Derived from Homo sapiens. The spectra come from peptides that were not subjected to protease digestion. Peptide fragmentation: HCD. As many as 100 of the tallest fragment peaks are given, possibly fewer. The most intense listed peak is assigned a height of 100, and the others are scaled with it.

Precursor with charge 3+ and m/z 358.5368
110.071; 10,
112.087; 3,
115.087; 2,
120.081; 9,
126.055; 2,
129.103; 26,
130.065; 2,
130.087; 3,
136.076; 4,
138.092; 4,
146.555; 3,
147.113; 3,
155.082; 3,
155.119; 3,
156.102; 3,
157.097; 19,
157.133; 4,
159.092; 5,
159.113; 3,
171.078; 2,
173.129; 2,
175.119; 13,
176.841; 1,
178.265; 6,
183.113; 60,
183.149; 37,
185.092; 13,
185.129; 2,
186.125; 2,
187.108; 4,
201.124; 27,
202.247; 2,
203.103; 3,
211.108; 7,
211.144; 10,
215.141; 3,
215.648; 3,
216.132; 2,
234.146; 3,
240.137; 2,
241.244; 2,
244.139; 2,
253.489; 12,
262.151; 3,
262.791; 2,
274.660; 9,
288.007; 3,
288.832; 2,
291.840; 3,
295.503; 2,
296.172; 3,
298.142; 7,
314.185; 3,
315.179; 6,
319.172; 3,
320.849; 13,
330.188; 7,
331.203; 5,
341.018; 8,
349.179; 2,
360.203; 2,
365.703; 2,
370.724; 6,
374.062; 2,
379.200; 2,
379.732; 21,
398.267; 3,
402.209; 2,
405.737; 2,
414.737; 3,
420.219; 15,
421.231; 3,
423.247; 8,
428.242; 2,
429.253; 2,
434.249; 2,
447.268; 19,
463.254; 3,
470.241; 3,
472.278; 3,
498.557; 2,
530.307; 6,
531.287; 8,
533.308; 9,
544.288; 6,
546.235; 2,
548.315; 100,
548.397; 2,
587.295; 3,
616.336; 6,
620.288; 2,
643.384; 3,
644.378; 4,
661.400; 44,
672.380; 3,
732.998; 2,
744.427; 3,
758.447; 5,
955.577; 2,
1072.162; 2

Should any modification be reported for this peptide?
None to report.

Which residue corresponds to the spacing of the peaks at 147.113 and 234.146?
The step is 87.033; serine (S) has residue mass 87.032 and matches it.

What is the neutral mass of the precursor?
M = (m/z − 1.00728) × 3 = 1072.589 Da.

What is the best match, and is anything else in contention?
EVSPITGRSK 0.99

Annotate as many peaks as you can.
147.113 is y1 | 234.146 is y2 | 447.268 is y4 | 548.315 is y5 | 274.660 is y5^2 | 661.400 is y6 | 331.203 is y6^2 | 758.447 is y7 | 379.732 is y7^2 | 253.489 is y7^3 | 423.247 is y8^2 | 129.103 is y1-18 | 130.087 is y1-17 | 216.132 is y2-18 | 429.253 is y4-18 | 530.307 is y5-18 | 531.287 is y5-17 | 643.384 is y6-18 | 644.378 is y6-17 | 370.724 is y7-18^2 | 414.737 is y8-17^2 | 211.108 is b2-18 | 298.142 is b3-18 | 201.124 is a2 | 157.097 is int SP-28 | 159.113 is int VS-28 | 183.149 is int PI-28 | 185.092 is int SP | 187.108 is int VS | 211.144 is int PI | 215.141 is int IT | 244.139 is int RS | 315.179 is int TGR | 402.209 is int TGRS | 112.087 is immonium R-17